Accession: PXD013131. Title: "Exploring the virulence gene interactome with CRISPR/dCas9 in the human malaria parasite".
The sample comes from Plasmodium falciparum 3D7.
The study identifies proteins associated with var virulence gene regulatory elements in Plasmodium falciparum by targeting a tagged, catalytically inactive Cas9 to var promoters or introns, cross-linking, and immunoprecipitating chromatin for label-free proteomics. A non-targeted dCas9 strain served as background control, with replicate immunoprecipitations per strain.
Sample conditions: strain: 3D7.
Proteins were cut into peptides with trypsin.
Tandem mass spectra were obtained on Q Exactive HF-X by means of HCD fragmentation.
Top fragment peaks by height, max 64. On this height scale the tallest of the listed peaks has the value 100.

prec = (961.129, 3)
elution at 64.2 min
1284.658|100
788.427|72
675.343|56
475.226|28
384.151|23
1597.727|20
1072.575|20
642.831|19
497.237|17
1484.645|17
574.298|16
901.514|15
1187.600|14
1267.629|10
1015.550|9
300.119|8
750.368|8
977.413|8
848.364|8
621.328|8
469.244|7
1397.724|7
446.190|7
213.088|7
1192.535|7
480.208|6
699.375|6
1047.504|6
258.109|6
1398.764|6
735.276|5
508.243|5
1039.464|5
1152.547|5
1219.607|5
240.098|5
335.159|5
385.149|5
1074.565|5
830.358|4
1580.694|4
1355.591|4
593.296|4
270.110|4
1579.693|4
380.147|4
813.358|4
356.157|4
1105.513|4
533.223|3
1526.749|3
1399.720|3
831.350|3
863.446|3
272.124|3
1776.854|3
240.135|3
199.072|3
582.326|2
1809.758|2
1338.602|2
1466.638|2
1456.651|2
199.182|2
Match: TSEQSSDIEKSYELPDGNIITVGNER, probability 0.99
Theoretical neutral mass: 2880.3625 Da
Backbone bonds with an ion: 18 of 25
Organism: Plasmodium falciparum
Measured neutral mass: 2880.365 Da
Assignments: {"475.226": "y4", "574.298": "y5", "675.343": "y6", "788.427": "y7", "901.514": "y8", "1015.550": "y9", "1072.575": "y10", "1187.600": "y11", "1284.658": "y12", "642.831": "y12^2", "1397.724": "y13", "699.375": "y13^2", "1776.854": "y16", "446.190": "b4", "533.223": "b5", "735.276": "b7", "848.364": "b8", "977.413": "b9", "1105.513": "b10", "1192.535": "b11", "1355.591": "b12", "1484.645": "b13", "1597.727": "b14", "1267.629": "y12-17", "300.119": "b3-18", "830.358": "b8-18", "831.350": "b8-17", "1466.638": "b13-18", "1579.693": "b14-18", "1580.694": "b14-17", "1456.651": "a13", "213.088": "internal-PD", "240.098": "internal-EQ-18", "258.109": "internal-EQ", "270.110": "internal-PDG", "380.147": "internal-SYE", "384.151": "internal-PDGN", "497.237": "internal-PDGNI", "508.243": "internal-EKSY"}